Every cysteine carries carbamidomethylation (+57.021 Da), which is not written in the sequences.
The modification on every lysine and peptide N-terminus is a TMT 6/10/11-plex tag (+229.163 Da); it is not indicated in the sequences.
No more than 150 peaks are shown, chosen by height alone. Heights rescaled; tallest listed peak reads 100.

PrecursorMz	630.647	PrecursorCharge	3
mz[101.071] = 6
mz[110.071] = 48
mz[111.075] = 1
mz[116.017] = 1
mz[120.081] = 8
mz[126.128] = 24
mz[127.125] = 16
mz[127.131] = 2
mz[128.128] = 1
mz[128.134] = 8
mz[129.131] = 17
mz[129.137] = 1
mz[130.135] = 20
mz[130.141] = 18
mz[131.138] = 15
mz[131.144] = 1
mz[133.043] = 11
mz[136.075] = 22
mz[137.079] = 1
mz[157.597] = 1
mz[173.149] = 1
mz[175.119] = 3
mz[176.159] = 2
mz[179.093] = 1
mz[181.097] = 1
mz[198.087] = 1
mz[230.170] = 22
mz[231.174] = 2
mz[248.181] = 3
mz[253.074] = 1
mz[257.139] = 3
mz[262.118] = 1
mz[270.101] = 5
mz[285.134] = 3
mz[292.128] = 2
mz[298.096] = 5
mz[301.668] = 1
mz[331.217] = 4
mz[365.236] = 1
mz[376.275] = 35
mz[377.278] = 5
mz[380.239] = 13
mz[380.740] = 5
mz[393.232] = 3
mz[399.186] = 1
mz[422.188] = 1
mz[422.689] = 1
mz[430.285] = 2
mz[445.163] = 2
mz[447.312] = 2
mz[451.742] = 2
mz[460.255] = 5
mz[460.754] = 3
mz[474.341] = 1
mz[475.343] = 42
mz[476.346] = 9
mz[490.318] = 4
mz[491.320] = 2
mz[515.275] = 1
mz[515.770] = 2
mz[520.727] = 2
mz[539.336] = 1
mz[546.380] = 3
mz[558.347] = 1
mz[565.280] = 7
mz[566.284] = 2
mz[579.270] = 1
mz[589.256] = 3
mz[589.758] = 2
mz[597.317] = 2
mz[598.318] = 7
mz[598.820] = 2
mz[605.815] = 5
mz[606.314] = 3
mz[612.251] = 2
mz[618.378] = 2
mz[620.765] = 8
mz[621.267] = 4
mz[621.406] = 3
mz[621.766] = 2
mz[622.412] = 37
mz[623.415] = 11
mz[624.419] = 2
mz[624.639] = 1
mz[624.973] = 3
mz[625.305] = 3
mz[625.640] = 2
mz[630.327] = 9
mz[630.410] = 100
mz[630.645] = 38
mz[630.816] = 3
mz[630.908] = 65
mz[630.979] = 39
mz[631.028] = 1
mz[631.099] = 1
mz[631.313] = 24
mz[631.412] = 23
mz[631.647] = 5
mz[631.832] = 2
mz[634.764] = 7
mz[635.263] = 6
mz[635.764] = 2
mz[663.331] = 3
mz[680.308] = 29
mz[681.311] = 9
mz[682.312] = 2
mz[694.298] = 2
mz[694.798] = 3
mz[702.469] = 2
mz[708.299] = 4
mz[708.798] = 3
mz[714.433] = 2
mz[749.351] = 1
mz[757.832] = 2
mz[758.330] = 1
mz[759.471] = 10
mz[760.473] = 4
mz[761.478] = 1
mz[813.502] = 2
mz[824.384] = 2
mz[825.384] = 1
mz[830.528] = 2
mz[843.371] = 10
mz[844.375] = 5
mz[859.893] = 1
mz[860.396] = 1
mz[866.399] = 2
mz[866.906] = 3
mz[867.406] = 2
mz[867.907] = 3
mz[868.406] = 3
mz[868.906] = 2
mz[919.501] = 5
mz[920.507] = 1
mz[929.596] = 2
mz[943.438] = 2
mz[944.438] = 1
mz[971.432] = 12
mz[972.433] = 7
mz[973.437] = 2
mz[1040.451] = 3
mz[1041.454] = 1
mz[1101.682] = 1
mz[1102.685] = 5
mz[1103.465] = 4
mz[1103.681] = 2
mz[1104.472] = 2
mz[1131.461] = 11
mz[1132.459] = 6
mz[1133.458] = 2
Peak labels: y1 (376.275), y2 (475.343), y3 (622.412), y4 (759.471), y4(2+) (380.239), y5 (919.501), y5(2+) (460.255), y7(2+) (605.815), y8(2+) (663.331), y10(2+) (749.351), b1 (393.232), b3 (565.280), b4 (680.308), b5 (843.371), b6 (971.432), b7 (1131.461), b8(2+) (634.764), b9(2+) (708.299), b10(2+) (757.832), y5-NH3(2+) (451.742), y6-NH3(2+) (515.770), a1 (365.236), a6 (943.438), a7 (1103.465), precursor-H2O(3+) (624.639), precursor-NH3(3+) (624.973), precursor(3+) (630.645), HF-CO internal (257.139), CH-CO internal (270.101), HF internal (285.134), YQ internal (292.128), CH internal (298.096), CHF internal (445.163), imm(Q) (101.071), imm(H) (110.071), imm(F) (120.081), imm(C(cam)) (133.043), imm(Y) (136.075), cleaved tag (230.170), tag reporter (126.128), tag reporter (127.125), tag reporter (127.131), tag reporter (128.128), tag reporter (128.134), tag reporter (129.131), tag reporter (129.137), tag reporter (130.135), tag reporter (130.141), tag reporter (131.138), tag reporter (131.144), imm(H) M+1 (111.075), imm(Y) M+1 (137.079), cleaved tag M+1 (231.174), y1 M+1 (377.278), y4(2+) M+1 (380.740), y5(2+) M+1 (460.754), y2 M+1 (476.346), b3 M+1 (566.284), y7(2+) M+1 (606.314), y3 M+1 (623.415), y3 M+2 (624.419), precursor-NH3(3+) M+1 (625.305), precursor-NH3(3+) M+2 (625.640), precursor(3+) M+1 (630.979), precursor(3+) M+2 (631.313), precursor(3+) M+3 (631.647), b8(2+) M+1 (635.263), b8(2+) M+2 (635.764), b4 M+1 (681.311), b4 M+2 (682.312), b9(2+) M+1 (708.798), b10(2+) M+1 (758.330), y4 M+1 (760.473), y4 M+2 (761.478), b5 M+1 (844.375), y5 M+1 (920.507), a6 M+1 (944.438), b6 M+1 (972.433), b6 M+2 (973.437), a7 M+1 (1104.472), b7 M+1 (1132.459), b7 M+2 (1133.458)
Interpretation: YGDDYQCHFVK
ID confidence: confident
Mods: only the fixed ones | Formula: C80[13C]8H126N18[15N]2O24S | Intensity explained: 68% | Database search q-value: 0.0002

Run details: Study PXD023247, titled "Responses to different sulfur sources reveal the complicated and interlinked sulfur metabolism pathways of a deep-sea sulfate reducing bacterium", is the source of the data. The origin of the sample is Oceanidesulfovibrio marinus. Digest: trypsin. Data were collected with HCD fragmentation on Q Exactive Plus.